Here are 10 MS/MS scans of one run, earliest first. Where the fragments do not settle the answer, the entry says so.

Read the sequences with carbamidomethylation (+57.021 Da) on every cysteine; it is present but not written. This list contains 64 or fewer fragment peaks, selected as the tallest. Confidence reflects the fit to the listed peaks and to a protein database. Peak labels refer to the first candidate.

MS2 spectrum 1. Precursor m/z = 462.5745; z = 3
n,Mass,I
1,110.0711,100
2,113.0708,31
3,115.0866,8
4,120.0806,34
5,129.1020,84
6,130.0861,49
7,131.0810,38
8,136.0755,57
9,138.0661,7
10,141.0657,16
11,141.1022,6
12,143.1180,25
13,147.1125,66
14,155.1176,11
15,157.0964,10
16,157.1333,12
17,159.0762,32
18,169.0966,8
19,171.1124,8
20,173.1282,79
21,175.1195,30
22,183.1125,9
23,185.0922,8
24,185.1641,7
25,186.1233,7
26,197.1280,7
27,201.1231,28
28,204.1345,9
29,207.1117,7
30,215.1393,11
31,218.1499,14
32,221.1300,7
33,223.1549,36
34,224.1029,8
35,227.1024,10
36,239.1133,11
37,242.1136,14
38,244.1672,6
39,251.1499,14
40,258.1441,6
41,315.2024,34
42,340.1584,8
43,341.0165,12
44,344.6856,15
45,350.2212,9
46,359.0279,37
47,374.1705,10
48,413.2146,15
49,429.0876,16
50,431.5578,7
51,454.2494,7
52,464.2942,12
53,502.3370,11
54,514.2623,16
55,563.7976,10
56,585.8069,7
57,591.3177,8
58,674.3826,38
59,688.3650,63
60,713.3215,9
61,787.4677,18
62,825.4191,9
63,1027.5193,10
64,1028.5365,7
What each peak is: 147.1125 y1 +K, 218.1499 y2 +A, 315.2024 y3 +P, 591.3177 y5 +EF, 688.3650 y6 +P, 344.6856 y6^2+, 825.4191 y7 +H, 413.2146 y7^2+, 1027.5193 y9 +TT, 514.2623 y9^2+, 563.7976 y10^2+ +V, 159.0762 b2 +GT, 129.1020 y1-18, 130.0861 y1-17, 201.1231 y2-17, 141.0657 b2-18, 242.1136 b3-18, 131.0810 a2, 141.1022 internal PA-28, 169.0966 internal PA, 227.1024 internal PE, 239.1133 internal TH, 340.1584 internal TTH, 374.1705 internal PEF, 110.0711 immonium H, 120.0806 immonium F
Leading candidate: GTTVTTHPEFPAK (99%)
Calculated monoisotopic mass: 1384.6987 Da
Share of listed intensity explained: 54%
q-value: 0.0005

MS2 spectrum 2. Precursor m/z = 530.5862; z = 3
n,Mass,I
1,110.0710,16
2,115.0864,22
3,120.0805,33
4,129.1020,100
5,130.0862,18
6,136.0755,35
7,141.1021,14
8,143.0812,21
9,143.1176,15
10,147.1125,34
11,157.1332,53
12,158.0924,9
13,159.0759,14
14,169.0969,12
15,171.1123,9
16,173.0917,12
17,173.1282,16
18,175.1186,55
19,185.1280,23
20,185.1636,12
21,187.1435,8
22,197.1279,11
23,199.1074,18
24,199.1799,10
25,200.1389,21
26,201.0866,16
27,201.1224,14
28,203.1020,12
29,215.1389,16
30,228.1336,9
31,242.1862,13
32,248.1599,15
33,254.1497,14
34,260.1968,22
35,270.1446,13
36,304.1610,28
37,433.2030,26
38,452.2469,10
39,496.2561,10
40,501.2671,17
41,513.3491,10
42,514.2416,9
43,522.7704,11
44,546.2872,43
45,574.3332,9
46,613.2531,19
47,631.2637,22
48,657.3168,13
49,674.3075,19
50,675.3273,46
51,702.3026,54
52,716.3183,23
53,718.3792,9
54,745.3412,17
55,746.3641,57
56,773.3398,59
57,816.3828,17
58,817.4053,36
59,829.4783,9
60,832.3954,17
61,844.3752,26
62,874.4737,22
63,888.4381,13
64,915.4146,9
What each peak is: 175.1186 y1 +R, 304.1610 y2 +E, 546.2872 y4 +VE[Methyl], 675.3273 y5 +E, 746.3641 y6 +A, 817.4053 y7 +A, 888.4381 y8 +A, 631.2637 b5, 702.3026 b6 +A, 773.3398 b7 +A, 844.3752 b8 +A, 915.4146 b9 +A, 158.0924 y1-17, 657.3168 y5-18, 613.2531 b5-18, 674.3075 a6, 745.3412 a7, 816.3828 a8
Leading candidate: REEESAAAAEVE[Methyl]ER (50%); or REEESAAAAE[Methyl]VEER (15%); or another sequence or form (35%)
The doubt is over which residue is modified.

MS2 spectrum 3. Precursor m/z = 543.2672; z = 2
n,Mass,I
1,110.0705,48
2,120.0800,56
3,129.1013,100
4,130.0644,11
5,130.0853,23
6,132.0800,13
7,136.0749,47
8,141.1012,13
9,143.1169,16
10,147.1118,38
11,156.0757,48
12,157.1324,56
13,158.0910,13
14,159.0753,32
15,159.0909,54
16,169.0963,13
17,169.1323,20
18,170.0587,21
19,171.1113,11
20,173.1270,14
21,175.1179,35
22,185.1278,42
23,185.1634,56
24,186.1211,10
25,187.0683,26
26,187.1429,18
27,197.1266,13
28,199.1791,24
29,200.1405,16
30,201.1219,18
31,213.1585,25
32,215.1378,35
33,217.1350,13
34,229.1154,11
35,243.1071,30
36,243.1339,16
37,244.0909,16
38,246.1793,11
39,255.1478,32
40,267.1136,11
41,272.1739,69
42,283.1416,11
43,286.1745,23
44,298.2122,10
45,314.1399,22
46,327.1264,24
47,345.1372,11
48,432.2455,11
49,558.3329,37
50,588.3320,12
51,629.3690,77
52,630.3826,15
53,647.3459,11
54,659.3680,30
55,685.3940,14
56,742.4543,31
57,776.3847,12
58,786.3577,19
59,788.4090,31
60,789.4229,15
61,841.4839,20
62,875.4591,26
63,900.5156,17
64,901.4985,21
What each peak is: 156.0757 y1 +H, 243.1071 y2 +S, 314.1399 y3 +A, 786.3577 y7, 272.1739 a2, 110.0705 immonium H, 159.0909 immonium W
Leading candidate: WIEETIASH (45%); or another sequence or form (55%)

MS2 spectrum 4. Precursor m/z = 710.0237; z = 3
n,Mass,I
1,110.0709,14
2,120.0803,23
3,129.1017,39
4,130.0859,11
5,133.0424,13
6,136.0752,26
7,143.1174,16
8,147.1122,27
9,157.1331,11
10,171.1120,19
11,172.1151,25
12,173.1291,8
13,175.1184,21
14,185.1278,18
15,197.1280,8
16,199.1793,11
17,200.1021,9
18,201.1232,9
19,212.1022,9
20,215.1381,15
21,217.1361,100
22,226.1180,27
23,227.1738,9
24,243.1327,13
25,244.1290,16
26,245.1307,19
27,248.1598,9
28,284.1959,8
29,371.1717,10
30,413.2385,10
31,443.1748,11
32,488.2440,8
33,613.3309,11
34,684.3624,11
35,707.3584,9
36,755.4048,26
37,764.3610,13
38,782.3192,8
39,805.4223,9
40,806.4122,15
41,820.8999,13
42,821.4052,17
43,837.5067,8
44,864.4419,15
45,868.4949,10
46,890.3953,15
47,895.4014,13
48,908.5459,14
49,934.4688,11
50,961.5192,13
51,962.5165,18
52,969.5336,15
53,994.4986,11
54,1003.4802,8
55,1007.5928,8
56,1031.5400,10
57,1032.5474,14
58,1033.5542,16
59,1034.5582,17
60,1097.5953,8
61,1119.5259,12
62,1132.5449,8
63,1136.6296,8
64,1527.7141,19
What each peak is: 147.1122 y1 +K, 248.1598 y2 +T, 613.3309 y5 +HEV, 684.3624 y6 +A, 755.4048 y7 +A, 868.4949 y8 +I, 969.5336 y9 +T, 1097.5953 y10 +Q, 1527.7141 y14, 764.3610 y14^2+, 820.8999 y15^2+ +I, 245.1307 b2 +MI, 488.2440 b5 +GSV, 129.1017 y1-18, 130.0859 y1-17, 371.1717 b4-18, 217.1361 a2, 226.1180 internal GSV-18, 244.1290 internal GSV, 110.0709 immonium H, 821.4052 y15^2+ M+1
Leading candidate: MIGSVIN[Deamidated]GEEQTIAAHEVTK (90%)
Calculated monoisotopic mass: 2127.0518 Da
Share of listed intensity explained: 43%

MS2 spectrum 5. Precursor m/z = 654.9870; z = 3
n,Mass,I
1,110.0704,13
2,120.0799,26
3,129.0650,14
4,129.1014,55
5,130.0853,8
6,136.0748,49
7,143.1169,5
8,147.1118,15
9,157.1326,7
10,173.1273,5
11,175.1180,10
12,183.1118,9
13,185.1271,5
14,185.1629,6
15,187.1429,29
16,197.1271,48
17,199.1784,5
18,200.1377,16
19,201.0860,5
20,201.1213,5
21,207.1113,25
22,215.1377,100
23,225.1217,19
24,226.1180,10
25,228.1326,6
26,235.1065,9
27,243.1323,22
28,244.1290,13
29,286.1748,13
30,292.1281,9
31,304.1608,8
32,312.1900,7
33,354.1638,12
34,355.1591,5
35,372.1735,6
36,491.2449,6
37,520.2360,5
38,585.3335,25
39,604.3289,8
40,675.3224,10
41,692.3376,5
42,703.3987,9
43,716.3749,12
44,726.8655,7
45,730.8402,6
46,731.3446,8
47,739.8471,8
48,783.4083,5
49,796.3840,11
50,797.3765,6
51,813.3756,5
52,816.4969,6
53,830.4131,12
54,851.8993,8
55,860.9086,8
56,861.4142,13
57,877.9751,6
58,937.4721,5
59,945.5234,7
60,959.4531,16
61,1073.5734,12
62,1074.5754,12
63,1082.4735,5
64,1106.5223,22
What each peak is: 147.1118 y1 +K, 675.3224 y12^2+, 739.8471 y13^2+ +E, 796.3840 y14^2+ +L, 860.9086 y15^2+ +E, 243.1323 b2 +EI, 372.1735 b3 +E, 129.1014 y1-18, 130.0853 y1-17, 730.8402 y13-18^2+, 851.8993 y15-18^2+, 225.1217 b2-18, 354.1638 b3-18, 215.1377 a2, 120.0799 immonium F, 731.3446 y13-18^2+ M+1, 861.4142 y15^2+ M+1
Leading candidate: EIELEDPFEN[Deamidated]MGAQLVK (40%); or EIELEDPFENMGAQ[Deamidated]LVK (10%); or EIELEDPFENMGAQLVK picked at isotope +1 (5%); or another sequence or form (45%)

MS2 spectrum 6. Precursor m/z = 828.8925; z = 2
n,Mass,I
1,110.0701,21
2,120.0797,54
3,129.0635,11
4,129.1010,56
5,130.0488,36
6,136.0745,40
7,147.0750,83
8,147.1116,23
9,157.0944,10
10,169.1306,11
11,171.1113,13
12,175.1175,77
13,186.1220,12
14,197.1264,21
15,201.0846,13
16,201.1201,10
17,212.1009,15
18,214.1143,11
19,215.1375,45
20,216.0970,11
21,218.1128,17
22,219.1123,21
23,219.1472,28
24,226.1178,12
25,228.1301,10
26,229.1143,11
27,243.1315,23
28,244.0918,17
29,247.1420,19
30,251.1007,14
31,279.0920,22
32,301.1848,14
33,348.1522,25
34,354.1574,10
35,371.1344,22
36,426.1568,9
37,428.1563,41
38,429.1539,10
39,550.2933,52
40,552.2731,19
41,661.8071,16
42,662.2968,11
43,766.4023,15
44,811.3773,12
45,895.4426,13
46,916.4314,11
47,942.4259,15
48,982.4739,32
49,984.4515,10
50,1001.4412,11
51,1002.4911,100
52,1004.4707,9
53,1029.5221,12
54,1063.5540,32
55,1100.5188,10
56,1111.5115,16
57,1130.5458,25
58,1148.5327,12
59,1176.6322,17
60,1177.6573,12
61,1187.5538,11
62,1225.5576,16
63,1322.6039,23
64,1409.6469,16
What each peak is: 175.1175 y1 +R, 552.2731 y4 +FTE, 766.4023 y6 +TI, 895.4426 y7 +E, 982.4739 y8 +S, 1111.5115 y9 +E, 1225.5576 y10 +N, 1322.6039 y11 +P, 661.8071 y11^2+, 1409.6469 y12 +S, 247.1420 b2 +VF, 219.1472 a2, 120.0797 immonium F
Leading candidate: VFSPNESETIFTER picked at isotope +1 (90%)
Calculated monoisotopic mass: 1654.7839 Da
Share of listed intensity explained: 24%
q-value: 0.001

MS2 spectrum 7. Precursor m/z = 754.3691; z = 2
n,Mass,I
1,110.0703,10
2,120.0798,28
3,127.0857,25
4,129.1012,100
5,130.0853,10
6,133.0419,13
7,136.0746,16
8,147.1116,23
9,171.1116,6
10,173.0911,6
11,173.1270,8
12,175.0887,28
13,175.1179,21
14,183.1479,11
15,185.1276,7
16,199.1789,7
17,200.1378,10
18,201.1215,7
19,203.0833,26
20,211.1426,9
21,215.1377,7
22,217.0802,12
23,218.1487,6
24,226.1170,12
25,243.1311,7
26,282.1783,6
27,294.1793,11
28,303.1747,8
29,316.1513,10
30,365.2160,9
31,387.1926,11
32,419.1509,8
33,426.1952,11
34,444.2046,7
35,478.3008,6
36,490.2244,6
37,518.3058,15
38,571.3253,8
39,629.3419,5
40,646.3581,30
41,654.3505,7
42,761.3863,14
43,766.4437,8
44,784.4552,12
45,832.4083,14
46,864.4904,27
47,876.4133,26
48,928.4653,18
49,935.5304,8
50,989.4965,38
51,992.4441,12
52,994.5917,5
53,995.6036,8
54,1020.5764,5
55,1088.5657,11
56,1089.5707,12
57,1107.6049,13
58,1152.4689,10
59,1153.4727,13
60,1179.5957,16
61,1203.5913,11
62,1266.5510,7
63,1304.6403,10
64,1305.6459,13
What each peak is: 175.1179 y1 +R, 518.3058 y4 +PVF, 646.3581 y5 +Q, 761.3863 y6 +D, 876.4133 y7 +D, 989.4965 y8 +L, 1088.5657 y9 +V, 1203.5913 y10 +D, 1304.6403 y11 +T, 203.0833 b2 +AM, 629.3419 y5-17, 175.0887 a2, 120.0798 immonium F, 1089.5707 y9 M+1, 1305.6459 y11 M+1
Leading candidate: AMTDVLDDQPVFR picked at isotope +1 (99%)
Calculated monoisotopic mass: 1505.7184 Da
Share of listed intensity explained: 33%
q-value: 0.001

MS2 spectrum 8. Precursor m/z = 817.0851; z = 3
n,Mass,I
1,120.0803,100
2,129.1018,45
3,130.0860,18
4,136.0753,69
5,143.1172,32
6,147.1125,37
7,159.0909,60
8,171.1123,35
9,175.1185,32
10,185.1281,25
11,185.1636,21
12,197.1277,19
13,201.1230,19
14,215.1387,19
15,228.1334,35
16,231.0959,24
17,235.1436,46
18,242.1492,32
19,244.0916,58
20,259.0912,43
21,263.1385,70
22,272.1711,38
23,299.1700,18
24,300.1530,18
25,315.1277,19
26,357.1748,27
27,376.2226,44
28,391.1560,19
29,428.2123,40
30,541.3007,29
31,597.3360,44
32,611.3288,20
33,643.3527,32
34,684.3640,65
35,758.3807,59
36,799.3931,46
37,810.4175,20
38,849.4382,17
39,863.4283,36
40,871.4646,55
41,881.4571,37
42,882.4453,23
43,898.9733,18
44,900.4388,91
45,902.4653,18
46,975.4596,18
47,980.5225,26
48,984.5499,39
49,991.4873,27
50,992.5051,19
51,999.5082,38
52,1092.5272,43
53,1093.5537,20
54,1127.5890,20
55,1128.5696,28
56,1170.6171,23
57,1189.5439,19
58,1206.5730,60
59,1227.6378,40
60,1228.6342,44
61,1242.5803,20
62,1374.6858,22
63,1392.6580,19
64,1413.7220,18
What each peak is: 175.1185 y1 +R, 272.1711 y2 +P, 597.3360 y5 +PEV, 299.1700 y5^2+, 684.3640 y6 +S, 799.3931 y7 +D, 900.4388 y8 +T, 999.5082 y9 +V, 1242.5803 y11 +NE, 263.1385 b2 +VY, 376.2226 b3 +L, 1093.5537 b10, 235.1436 a2, 357.1748 internal LNE, 120.0803 immonium F, 136.0753 immonium Y
Leading candidate: VYLVGGQQFTLNEVTDSPEVPR picked at isotope +1 (98%)
Calculated monoisotopic mass: 2447.2333 Da
Share of listed intensity explained: 35%
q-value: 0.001

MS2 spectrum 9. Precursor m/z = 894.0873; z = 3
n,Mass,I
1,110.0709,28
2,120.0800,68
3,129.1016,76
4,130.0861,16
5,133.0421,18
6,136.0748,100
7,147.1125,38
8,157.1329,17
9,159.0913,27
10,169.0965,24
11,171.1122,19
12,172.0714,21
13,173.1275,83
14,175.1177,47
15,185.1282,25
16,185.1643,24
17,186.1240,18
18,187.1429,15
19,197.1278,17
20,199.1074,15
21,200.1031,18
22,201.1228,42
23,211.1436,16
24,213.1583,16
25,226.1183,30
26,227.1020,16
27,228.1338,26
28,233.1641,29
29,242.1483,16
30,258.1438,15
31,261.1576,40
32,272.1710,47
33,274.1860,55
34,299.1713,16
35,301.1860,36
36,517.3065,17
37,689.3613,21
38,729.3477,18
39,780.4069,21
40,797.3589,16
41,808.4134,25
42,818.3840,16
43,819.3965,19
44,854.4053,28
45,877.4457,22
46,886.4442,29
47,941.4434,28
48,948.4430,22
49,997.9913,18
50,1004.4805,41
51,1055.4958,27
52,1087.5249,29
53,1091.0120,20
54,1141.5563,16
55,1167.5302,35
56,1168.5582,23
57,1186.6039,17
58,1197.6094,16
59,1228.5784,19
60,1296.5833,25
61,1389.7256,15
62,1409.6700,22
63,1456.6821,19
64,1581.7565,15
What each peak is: 175.1177 y1 +R, 274.1860 y2 +V, 517.3065 y4 +KD, 689.3613 y6 +GD, 818.3840 y7 +E, 1004.4805 y8 +W, 1167.5302 y9 +Y, 1296.5833 y10 +E, 1409.6700 y11 +L, 1581.7565 y13 +TA, 948.4430 y16^2+ +NAE, 997.9913 y17^2+ +V, 1055.4958 y18^2+ +D, 1091.0120 y19^2+ +A, 201.1228 b2 +SI, 258.1438 b3 +G, 173.1275 a2, 136.0748 immonium Y, 159.0913 immonium W
Leading candidate: SIGNQADVNAETALEYWEGDKDVR (99%)
Calculated monoisotopic mass: 2679.2413 Da
Share of listed intensity explained: 37%
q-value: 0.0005

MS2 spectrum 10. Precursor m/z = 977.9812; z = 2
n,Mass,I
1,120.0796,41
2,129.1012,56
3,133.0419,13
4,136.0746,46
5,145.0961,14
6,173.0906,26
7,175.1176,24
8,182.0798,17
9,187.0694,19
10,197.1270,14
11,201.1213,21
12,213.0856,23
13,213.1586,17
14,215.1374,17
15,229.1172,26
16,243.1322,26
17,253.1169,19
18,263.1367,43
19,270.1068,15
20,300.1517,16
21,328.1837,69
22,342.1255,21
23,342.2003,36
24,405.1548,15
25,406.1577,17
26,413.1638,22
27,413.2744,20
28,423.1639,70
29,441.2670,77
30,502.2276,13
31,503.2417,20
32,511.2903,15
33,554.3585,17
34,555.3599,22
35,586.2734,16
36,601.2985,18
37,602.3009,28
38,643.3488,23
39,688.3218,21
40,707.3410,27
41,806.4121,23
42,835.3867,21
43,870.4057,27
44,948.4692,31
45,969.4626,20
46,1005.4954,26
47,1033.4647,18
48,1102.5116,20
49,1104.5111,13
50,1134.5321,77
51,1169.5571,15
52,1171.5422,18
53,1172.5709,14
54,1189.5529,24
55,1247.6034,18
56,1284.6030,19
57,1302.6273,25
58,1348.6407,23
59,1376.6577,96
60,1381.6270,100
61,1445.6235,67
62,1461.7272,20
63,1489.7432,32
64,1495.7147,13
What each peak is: 182.0798 y1 +Y, 253.1169 y2 +A, 1102.5116 b10, 1189.5529 b11 +S, 1302.6273 b12 +L, 1171.5422 b11-18, 586.2734 b11-18^2+, 1284.6030 b12-18, 969.4626 precursor-17^2+, 136.0746 immonium Y
Leading candidate: IKASDESELESLLDATAY (80%); or another sequence or form (20%)

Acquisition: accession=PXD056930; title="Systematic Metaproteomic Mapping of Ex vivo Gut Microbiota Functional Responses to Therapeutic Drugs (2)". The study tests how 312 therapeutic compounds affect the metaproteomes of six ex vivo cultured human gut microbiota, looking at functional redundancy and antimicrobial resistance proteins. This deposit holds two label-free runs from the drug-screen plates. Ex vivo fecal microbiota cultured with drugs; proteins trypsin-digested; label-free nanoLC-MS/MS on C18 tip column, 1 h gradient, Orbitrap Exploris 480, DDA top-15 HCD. Conditions of this sample: organism: human gut metagenome; material: feces (ex vivo cultured gut microbiota). The protease used was trypsin. The mass spectrometer used was Orbitrap Exploris 480, with HCD as the fragmentation method.